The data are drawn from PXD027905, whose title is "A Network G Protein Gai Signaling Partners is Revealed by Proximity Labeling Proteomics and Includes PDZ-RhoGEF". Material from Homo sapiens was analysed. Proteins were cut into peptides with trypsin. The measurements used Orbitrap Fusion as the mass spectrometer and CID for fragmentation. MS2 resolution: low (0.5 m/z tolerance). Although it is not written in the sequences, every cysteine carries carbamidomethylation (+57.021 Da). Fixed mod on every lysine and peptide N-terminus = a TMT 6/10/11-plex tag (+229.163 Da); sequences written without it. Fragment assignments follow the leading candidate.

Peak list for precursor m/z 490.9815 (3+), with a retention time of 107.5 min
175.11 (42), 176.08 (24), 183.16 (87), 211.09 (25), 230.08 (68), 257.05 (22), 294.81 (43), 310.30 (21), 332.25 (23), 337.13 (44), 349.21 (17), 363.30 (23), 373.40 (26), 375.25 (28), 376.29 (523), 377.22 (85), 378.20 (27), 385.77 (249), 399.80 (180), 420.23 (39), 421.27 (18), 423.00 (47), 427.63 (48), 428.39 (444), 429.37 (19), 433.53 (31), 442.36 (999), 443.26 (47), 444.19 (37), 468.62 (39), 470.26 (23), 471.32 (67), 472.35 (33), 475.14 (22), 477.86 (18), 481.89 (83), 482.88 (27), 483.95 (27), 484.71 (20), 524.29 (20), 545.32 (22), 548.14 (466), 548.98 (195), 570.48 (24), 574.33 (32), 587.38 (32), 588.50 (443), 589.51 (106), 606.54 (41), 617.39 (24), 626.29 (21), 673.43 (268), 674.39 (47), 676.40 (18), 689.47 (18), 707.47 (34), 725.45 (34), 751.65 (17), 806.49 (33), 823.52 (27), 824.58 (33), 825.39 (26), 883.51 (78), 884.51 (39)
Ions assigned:
ion	m/z
y1	376.29
y3	588.50
y5++	399.80
b3	545.32
b4	673.43
b5++	385.77
b6	883.51
b6++	442.36
b8++	548.14
y1 isotope	377.22
y3 isotope	589.51
b4 isotope	674.39
b6 isotope	884.51
Rank 1: SVEQPIVLK
Conf.: 95%
Alternatives: nothing close
Monoisotopic mass: 1469.9223 Da
Precursor mass error: +0.2 ppm
Backbone bonds with an ion: 5 of 8
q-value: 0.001
Source protein: Ras GTPase-activating protein 3 (RASA3, Q14644)
Position in protein: 571-579